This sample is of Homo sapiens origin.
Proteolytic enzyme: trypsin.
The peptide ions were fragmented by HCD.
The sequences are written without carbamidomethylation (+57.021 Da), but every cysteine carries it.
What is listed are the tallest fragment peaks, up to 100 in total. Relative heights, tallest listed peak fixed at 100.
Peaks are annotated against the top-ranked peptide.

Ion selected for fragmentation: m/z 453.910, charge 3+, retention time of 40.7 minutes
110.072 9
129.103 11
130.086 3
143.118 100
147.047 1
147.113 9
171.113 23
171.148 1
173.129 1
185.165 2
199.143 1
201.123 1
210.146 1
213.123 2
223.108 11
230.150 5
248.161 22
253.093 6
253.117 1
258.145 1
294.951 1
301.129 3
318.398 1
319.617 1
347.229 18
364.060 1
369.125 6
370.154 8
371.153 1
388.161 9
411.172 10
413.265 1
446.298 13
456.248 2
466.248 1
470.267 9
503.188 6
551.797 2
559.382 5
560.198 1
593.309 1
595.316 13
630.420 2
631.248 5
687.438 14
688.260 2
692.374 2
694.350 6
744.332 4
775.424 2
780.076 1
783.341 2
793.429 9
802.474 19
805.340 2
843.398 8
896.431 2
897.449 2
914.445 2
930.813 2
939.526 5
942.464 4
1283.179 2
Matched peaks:
147.11: y1 +K
248.16: y2 +T
347.23: y3 +V
446.30: y4 +V
559.38: y5 +L
630.42: y6 +A
687.44: y7 +G
802.47: y8 +D
939.53: y9 +H
470.27: y9(2+)
551.80: y10(2+) +Y
595.32: y11(2+) +S
171.11: b2 +GL
258.15: b3 +S
914.45: b9
129.10: y1-H2O
130.09: y1-NH3
783.34: b8-H2O
896.43: b9-H2O
143.12: a2
230.15: a3
171.15: internal VV-CO
173.13: internal LS-CO
199.14: internal VV
201.12: internal LS
253.09: internal HD
301.13: internal YH
370.15: internal SYH-H2O
388.16: internal SYH
503.19: internal SYHD
110.07: imm(H)
Shortlist:
1. GLSYHDGALVVTK [90%]
PTMs: none
Monoisotopic mass: 1358.7194 Da
Share of listed intensity explained: 77%
Bonds covered: 11 of 12
Protein: Tumor necrosis factor ligand superfamily member 14 (TNFSF14, O43557)
Taxon: Homo sapiens
Residues the ladder does not order: G1-L2